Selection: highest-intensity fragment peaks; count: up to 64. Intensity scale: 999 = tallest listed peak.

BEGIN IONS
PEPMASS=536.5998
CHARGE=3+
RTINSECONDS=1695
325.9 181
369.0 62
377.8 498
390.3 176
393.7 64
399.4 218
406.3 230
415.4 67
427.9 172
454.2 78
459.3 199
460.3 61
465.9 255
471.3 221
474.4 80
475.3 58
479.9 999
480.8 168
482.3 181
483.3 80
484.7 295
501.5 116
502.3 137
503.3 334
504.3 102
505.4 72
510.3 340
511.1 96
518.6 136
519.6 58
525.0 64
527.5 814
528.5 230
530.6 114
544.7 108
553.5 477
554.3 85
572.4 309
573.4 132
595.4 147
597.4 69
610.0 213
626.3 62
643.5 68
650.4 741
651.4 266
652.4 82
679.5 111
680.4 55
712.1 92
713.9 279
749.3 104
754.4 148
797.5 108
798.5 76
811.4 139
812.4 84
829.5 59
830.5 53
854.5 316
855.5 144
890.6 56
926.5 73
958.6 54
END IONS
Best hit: LHPDYQGFFINEK 99%
Formula: C76H106N18O21; Theoretical neutral mass: 1606.7780 Da; Intensity explained: 50%; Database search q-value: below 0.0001; Residues the ladder does not order: L1-H2, P3-Y5, N11-K13
Peak annotations: {"y(5)^2+": 325.9, "b(6)^2+": 377.8, "y(3)": 390.3, "y(6)^2+": 399.4, "b(7)^2+": 406.3, "y(7)^2+": 427.9, "b(8)^2+": 479.9, "y(4)": 503.3, "y(4) isotope": 504.3, "precursor-18^3+": 530.6, "b(9)^2+": 553.5, "b(10)^2+": 610.0, "b(5)": 626.3, "y(5)": 650.4, "y(5) isotope": 651.4, "y(11)^2+": 679.5, "b(6)": 754.4, "y(6)": 797.5, "b(7)": 811.4, "b(7) isotope": 812.4, "y(7)": 854.5, "y(7) isotope": 855.5, "b(8)": 958.6}

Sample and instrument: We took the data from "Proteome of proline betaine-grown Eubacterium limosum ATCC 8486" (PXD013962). Biological source: Eubacterium limosum. The sample: strain: ATCC 8486; material: cells; medium: defined medium with 50 mM proline betaine; treatment: growth substrate proline betaine. Digestion protease: trypsin. Mass spectrometer: Orbitrap Fusion. Fragments were measured at unit resolution, so match them within 0.5 m/z.